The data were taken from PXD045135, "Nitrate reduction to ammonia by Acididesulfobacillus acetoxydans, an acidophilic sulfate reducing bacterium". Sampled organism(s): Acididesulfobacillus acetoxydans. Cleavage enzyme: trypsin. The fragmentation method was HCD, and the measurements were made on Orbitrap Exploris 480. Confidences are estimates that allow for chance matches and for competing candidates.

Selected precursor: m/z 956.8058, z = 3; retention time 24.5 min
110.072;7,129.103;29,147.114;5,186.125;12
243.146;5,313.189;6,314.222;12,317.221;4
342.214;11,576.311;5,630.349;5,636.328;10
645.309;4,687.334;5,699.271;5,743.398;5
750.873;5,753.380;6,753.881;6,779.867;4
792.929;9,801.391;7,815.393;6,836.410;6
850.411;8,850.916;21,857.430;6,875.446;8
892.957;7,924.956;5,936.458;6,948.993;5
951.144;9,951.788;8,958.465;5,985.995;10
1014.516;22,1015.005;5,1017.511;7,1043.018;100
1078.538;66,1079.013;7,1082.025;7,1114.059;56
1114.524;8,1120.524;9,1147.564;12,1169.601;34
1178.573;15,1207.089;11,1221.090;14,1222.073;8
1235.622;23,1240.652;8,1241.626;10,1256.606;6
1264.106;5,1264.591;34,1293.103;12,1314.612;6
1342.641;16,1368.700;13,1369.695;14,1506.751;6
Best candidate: GKGVSFMENAVGWHGAAPNAEQGQQGLK (prob. 90%)
PTMs: none
Mass error: +6.4 ppm
Cleavages seen: 12 of 27
Source protein: 1-deoxy-D-xylulose-5-phosphate synthase (DEACI_0331, A0A8S0WKY8)
Residues: 241-268
Stretches of unproven order: G1-K2, S5-F6, M7-E8, N9-W13, G15-A16, P18-Q22, G23-Q25, G26-L27
Peaks accounted for:
110.072;7 (immonium H),129.103;29 (y1-H2O),147.114;5 (y1),186.125;12 (b2)
243.146;5 (b3),313.189;6 (unassigned),314.222;12 (a4),317.221;4 (y3)
342.214;11 (b4),576.311;5 (b6),630.349;5 (y6),636.328;10 (unassigned)
645.309;4 (unassigned),687.334;5 (unassigned),699.271;5 (unassigned),743.398;5 (unassigned)
750.873;5 (b14^2),753.380;6 (y15^2),753.881;6 (y15^2 isotope),779.867;4 (unassigned)
792.929;9 (unassigned),801.391;7 (unassigned),815.393;6 (unassigned),836.410;6 (b8)
850.411;8 (b17^2),850.916;21 (unassigned),857.430;6 (unassigned),875.446;8 (unassigned)
892.957;7 (unassigned),924.956;5 (unassigned),936.458;6 (unassigned),948.993;5 (unassigned)
951.144;9 (precursor-NH3^3),951.788;8 (unassigned),958.465;5 (unassigned),985.995;10 (unassigned)
1014.516;22 (unassigned),1015.005;5 (unassigned),1017.511;7 (unassigned),1043.018;100 (unassigned)
1078.538;66 (unassigned),1079.013;7 (unassigned),1082.025;7 (unassigned),1114.059;56 (unassigned)
1114.524;8 (unassigned),1120.524;9 (unassigned),1147.564;12 (unassigned),1169.601;34 (y11)
1178.573;15 (unassigned),1207.089;11 (unassigned),1221.090;14 (unassigned),1222.073;8 (unassigned)
1235.622;23 (unassigned),1240.652;8 (y12),1241.626;10 (unassigned),1256.606;6 (unassigned)
1264.106;5 (y24^2),1264.591;34 (unassigned),1293.103;12 (unassigned),1314.612;6 (unassigned)
1342.641;16 (unassigned),1368.700;13 (y14),1369.695;14 (y14 isotope),1506.751;6 (unassigned)